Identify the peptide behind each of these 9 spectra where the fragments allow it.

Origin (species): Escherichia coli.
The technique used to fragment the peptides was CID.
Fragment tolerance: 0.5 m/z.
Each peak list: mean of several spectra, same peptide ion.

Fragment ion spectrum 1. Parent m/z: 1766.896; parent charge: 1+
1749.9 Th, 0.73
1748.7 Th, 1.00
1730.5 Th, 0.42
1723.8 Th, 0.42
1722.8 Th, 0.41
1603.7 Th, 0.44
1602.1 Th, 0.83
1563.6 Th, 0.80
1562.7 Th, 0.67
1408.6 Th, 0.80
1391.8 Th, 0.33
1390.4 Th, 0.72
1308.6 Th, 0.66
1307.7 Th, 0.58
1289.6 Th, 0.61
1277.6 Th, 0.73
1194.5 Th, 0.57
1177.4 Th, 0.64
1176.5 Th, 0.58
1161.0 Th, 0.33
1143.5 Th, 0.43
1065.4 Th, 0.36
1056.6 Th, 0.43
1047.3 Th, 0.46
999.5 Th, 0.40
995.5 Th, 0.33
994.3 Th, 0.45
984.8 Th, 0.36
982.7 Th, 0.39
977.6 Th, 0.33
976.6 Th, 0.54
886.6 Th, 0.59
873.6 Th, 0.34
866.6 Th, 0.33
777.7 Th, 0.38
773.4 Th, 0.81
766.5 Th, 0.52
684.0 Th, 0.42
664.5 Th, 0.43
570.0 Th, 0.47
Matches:
* FGGYAQSGLLAEITPDK (99%)
Calculated mass: 1765.8887 Da
Bonds covered: 10 of 16
Identified fragments: 773.4 is y7, 886.6 is y8, 976.6 is b10-H2O, 977.6 is b10-H2O isotope, 994.3 is b10, 999.5 is y9, 1047.3 is b11-H2O, 1056.6 is y10, 1065.4 is b11, 1143.5 is y11, 1176.5 is b12-H2O, 1194.5 is b12, 1289.6 is b13-H2O, 1307.7 is b13, 1408.6 is b14, 1562.7 is y15, 1563.6 is y15 isotope, 1748.7 is p-H2O

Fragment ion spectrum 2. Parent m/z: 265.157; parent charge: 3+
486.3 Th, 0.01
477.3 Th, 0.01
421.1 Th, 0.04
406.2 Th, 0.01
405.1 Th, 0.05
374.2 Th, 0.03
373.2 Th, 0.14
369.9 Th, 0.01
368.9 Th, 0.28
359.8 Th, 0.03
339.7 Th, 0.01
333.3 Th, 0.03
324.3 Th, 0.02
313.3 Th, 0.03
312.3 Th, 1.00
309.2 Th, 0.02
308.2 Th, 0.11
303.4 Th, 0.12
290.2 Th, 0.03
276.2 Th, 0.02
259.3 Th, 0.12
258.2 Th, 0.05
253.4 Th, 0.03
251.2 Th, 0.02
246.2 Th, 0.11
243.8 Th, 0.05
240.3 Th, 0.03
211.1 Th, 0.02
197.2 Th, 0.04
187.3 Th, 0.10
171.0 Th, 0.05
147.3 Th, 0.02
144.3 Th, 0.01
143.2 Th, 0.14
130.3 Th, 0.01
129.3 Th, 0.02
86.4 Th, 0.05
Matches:
* GLHLPEK (99%)
Calculated mass: 792.4494 Da
Bonds covered: 6 of 6
Identified fragments: 143.2 is a2, 147.3 is y1, 171.0 is b2, 187.3 is y3^2, 211.1 is b4^2, 243.8 is y4^2, 246.2 is y6^3, 258.2 is y2-H2O, 259.3 is p-H2O^3, 276.2 is y2, 290.2 is b3-H2O, 303.4 is y5-H2O^2, 308.2 is b3, 312.3 is y5^2, 368.9 is y6^2, 373.2 is y3, 374.2 is y3 isotope, 421.1 is b4, 486.3 is y4

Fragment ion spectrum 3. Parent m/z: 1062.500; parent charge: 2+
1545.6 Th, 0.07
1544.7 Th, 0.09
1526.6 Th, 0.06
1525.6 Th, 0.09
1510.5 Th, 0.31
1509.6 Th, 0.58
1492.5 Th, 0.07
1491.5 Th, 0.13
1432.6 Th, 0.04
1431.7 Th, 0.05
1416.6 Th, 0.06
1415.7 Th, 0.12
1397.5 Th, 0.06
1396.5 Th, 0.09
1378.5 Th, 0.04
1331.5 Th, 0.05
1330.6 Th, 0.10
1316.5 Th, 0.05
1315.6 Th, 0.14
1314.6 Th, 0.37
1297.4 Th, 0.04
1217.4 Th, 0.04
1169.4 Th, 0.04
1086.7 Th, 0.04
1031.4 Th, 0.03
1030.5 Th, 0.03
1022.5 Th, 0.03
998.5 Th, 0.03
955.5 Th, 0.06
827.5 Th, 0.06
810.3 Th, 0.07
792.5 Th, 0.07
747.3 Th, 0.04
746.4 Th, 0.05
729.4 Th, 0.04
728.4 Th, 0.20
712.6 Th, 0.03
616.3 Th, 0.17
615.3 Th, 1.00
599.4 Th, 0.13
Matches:
* GFM[Oxidation]EVETPMMQVIPGGASAR (90%)
Calculated mass: 2122.9850 Da
Bonds covered: 7 of 19
Identified fragments: 615.3 is y7, 616.3 is y7 isotope, 728.4 is y8, 729.4 is y8 isotope, 810.3 is b7, 827.5 is y9, 955.5 is y10, 1169.4 is b10, 1297.4 is b11, 1314.6 is y13, 1315.6 is y13 isotope, 1378.5 is b12-H2O, 1396.5 is b12, 1397.5 is b12 isotope, 1415.7 is y14, 1416.6 is y14 isotope, 1491.5 is b13-H2O, 1492.5 is b13-H2O isotope, 1509.6 is b13, 1510.5 is b13 isotope, 1544.7 is y15, 1545.6 is y15 isotope

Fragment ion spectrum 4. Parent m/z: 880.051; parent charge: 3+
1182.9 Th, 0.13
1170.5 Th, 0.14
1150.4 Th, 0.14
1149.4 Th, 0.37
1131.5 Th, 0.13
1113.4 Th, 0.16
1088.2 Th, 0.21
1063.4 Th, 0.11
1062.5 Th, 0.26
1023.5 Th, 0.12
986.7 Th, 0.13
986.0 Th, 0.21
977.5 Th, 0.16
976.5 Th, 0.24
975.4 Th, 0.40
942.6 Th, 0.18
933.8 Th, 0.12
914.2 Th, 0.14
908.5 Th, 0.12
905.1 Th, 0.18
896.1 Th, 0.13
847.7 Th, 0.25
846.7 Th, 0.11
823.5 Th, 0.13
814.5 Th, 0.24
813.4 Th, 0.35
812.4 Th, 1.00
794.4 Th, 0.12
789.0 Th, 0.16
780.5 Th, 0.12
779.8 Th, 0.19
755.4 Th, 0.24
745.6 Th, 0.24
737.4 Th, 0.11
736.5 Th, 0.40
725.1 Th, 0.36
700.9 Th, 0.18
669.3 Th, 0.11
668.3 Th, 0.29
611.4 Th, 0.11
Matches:
* EVQVSHEVDFM[Oxidation]TASSYGSGM[Oxidation]STTR (99%)
Calculated mass: 2637.1323 Da
Bonds covered: 10 of 23
Identified fragments: 668.3 is y6, 669.3 is y6 isotope, 700.9 is b12-H2O^2, 736.5 is b13-H2O^2, 745.6 is b13^2, 755.4 is y7, 779.8 is b14-H2O^2, 789.0 is b14^2, 812.4 is y8, 813.4 is y8 isotope, 823.5 is b15-H2O^2, 908.5 is b8, 914.2 is b16^2, 942.6 is b17^2, 975.4 is y9, 976.5 is y9 isotope, 986.0 is b18^2, 1023.5 is b9, 1062.5 is y10, 1063.4 is y10 isotope, 1088.2 is b20^2, 1131.5 is b21^2 or y11-H2O, 1149.4 is y11, 1150.4 is y11 isotope, 1170.5 is b10

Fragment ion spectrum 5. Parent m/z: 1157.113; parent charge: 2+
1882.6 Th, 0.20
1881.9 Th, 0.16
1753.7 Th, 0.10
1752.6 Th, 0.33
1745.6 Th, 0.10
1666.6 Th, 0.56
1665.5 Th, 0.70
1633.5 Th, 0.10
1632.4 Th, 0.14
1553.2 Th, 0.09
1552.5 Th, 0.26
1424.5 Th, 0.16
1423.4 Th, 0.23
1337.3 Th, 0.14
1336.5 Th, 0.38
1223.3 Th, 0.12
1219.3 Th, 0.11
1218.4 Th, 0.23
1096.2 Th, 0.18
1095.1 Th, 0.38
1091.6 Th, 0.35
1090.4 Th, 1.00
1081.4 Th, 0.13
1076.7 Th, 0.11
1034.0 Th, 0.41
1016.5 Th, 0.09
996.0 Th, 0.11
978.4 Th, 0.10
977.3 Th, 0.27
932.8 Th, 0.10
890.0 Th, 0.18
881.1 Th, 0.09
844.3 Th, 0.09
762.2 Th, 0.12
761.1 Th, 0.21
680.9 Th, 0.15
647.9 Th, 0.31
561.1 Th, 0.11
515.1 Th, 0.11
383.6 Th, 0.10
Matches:
* AILAAAGIAEDVKISELSEGQID (99%)
Calculated mass: 2312.2111 Da
Bonds covered: 12 of 22
Identified fragments: 561.1 is y5, 647.9 is y6, 761.1 is y7, 762.2 is y7 isotope, 881.1 is b10, 890.0 is y8, 977.3 is y9, 978.4 is y9 isotope, 1034.0 is b21^2, 1090.4 is y10 or b22^2, 1218.4 is y11, 1219.3 is y11 isotope, 1223.3 is b13, 1336.5 is b14, 1337.3 is b14 isotope, 1423.4 is b15, 1424.5 is b15 isotope, 1552.5 is b16, 1632.4 is y15, 1633.5 is y15 isotope, 1665.5 is b17, 1666.6 is b17 isotope, 1745.6 is y16, 1752.6 is b18, 1753.7 is b18 isotope, 1881.9 is b19

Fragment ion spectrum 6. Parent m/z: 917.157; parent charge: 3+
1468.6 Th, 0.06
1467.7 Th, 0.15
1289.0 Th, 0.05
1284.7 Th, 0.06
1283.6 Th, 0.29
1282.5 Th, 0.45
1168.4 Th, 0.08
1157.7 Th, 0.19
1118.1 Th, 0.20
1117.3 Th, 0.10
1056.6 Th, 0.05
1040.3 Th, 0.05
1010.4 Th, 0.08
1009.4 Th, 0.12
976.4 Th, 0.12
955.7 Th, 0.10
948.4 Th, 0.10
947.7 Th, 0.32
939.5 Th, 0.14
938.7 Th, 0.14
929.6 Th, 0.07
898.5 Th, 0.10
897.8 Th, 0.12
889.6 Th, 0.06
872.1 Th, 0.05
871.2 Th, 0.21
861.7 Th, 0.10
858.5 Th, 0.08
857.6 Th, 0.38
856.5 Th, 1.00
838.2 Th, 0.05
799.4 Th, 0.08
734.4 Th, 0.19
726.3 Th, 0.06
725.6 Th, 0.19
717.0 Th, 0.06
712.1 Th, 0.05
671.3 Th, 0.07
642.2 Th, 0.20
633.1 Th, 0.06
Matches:
* AHSEFVQPLPFTLPETVPLETLQR (90%)
Calculated mass: 2748.4487 Da
Bonds covered: 8 of 23
Identified fragments: 642.2 is y11^2, 671.3 is b6, 725.6 is b13-H2O^2, 734.4 is b13^2, 799.4 is b7, 856.5 is y7, 857.6 is y7 isotope, 871.2 is y15^2, 897.8 is b16^2, 947.7 is b17^2, 955.7 is y8, 976.4 is y17^2, 1009.4 is b9, 1010.4 is b9 isotope, 1040.3 is y18^2, 1056.6 is y9, 1117.3 is b20^2, 1282.5 is y11, 1283.6 is y11 isotope, 1467.7 is b13, 1468.6 is b13 isotope

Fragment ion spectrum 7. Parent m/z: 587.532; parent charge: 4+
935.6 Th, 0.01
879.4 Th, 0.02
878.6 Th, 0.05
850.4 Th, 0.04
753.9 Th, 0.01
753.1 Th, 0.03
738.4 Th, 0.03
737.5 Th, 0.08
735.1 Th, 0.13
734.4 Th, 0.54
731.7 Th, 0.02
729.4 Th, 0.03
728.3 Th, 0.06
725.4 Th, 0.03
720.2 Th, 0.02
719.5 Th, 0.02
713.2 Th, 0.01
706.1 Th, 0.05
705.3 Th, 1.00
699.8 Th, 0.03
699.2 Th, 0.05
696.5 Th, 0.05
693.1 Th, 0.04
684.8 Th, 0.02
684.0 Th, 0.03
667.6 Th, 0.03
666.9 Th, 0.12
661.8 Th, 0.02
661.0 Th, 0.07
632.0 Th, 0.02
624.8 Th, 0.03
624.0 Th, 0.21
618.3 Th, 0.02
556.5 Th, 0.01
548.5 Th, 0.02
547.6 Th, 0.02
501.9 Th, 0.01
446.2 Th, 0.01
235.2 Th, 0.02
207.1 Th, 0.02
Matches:
* FSDEIGGHLM[Oxidation]SGHIMTTAEVAK (75%)
* FSDEIGGHLMSGHIM[Oxidation]TTAEVAK (25%)
Same sequence; the site is what is uncertain.
Identified fragments under the best match: 235.2 is b2, 624.0 is y18^3 or b12^2, 666.9 is y19^3, 693.1 is b13^2, 696.5 is y13^2, 705.3 is y20^3, 719.5 is y7, 734.4 is b21^3 or y21^3, 753.1 is y14^2, 850.4 is y8, 878.6 is y17^2

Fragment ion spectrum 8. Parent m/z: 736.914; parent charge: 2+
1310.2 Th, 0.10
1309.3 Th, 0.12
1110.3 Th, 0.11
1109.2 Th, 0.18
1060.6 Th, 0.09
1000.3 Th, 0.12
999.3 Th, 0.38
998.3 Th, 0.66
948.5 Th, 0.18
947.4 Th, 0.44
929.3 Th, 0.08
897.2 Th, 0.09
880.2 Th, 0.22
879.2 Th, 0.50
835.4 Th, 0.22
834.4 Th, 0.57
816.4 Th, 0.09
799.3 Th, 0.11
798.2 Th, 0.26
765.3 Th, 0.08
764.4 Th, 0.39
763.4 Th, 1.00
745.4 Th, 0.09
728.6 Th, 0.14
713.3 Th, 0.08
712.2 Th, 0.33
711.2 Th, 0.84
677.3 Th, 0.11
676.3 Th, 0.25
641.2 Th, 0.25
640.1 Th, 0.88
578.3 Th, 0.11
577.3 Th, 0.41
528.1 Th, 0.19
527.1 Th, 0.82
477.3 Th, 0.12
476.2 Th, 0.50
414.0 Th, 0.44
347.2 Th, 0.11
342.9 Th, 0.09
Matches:
* [Acetyl]-ALDAIIASVTESLK (99%)
Calculated mass: 1471.8134 Da
Bonds covered: 8 of 13
Identified fragments: 347.2 is y3, 476.2 is y4, 477.3 is y4 isotope, 577.3 is y5, 578.3 is y5 isotope, 676.3 is y6, 677.3 is y6 isotope, 745.4 is y7-H2O, 763.4 is y7, 764.4 is y7 isotope, 816.4 is y8-H2O, 834.4 is y8, 835.4 is y8 isotope, 947.4 is y9, 948.5 is y9 isotope, 1060.6 is y10

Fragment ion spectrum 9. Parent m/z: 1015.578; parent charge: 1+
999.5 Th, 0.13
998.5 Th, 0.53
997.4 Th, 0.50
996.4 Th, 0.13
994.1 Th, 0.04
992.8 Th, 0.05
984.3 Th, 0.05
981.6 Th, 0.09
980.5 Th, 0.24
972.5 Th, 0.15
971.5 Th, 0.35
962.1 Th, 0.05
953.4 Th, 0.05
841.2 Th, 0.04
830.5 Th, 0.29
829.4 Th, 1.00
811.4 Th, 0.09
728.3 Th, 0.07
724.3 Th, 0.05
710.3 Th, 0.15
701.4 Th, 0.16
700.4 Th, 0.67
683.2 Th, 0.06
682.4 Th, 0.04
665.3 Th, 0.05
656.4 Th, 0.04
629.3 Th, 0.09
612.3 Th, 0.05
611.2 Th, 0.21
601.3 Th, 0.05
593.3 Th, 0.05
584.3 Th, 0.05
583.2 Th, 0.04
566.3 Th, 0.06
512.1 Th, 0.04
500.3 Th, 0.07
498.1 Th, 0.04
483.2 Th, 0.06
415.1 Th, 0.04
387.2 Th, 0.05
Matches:
* GEEVTLVLR (99%)
Calculated mass: 1014.5710 Da
Bonds covered: 4 of 8
Identified fragments: 500.3 is y4, 611.2 is b6-H2O, 612.3 is b6-H2O isotope, 629.3 is b6, 700.4 is y6, 701.4 is y6 isotope, 710.3 is b7-H2O, 811.4 is y7-H2O, 829.4 is y7, 830.5 is y7 isotope, 997.4 is p-H2O, 998.5 is p-NH3